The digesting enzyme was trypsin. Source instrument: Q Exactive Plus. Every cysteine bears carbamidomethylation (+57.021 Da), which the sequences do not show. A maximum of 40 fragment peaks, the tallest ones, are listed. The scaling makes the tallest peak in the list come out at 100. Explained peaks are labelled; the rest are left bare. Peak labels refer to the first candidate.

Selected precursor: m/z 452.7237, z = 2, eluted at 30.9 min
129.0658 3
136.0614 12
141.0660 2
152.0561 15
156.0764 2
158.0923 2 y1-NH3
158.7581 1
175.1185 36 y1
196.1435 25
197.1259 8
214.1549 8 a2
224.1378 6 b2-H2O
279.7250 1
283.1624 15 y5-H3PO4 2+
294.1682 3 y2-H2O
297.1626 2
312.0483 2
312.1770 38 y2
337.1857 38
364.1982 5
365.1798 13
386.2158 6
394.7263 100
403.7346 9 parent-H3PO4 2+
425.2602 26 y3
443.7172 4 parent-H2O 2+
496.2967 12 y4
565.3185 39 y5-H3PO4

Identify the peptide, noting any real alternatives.
QLS(ph)ALHR
Match probability: 99%
Could also be: none found

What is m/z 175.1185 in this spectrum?
It is y1 at m/z 175.1185: the last residue (R), charge 1+.

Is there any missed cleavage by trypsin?
No.

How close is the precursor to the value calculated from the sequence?
The expected m/z is 452.7237, making the error +0.1 ppm.